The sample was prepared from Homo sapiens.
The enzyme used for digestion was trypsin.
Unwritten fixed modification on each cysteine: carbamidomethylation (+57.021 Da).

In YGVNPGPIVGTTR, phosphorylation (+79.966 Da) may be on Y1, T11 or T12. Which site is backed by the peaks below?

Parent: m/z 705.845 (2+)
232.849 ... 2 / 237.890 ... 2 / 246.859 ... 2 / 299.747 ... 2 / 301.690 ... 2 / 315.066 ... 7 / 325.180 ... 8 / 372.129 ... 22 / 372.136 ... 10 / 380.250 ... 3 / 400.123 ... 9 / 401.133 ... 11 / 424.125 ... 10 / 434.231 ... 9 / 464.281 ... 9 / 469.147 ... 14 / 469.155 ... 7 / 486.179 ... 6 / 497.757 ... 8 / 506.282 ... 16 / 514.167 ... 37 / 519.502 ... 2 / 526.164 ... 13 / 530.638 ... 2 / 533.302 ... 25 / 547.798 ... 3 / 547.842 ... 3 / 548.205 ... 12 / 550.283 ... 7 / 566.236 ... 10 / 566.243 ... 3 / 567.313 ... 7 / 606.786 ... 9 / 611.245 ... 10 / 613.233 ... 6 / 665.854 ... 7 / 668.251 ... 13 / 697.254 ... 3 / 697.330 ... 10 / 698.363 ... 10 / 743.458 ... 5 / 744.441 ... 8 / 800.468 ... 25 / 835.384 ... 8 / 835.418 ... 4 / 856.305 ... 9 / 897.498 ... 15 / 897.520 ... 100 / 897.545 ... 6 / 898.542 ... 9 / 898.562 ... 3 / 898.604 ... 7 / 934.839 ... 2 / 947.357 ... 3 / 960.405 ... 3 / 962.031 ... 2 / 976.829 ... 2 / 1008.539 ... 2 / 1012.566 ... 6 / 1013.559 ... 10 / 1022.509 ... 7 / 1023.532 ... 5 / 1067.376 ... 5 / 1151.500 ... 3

It is on Y1, making the peptide Y(ph)GVNPGPIVGTTR. Localization to Y1 is in line with b4 at 514.167, y5 at 533.302 and y9 at 897.520; localization to T11 is not. The ion evidence from b4 at 514.167, y5 at 533.302 and y9 at 897.520 matches a modified Y1 and not a modification on T12.

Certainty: very high
Interpreted peaks:
| m/z | ion |
|---|---|
| 897.520 | y9 |
| 514.167 | b4 |
| 533.302 | y5 |
| 800.468 | y8 |
| 372.129 | a3 |
| 506.282 | y10++ |
| 668.251 | b6 |
| 697.330 | p-NH3++ |
| 434.231 | y4 |
| 400.123 | b3 |
| 960.405 | b9-NH3 |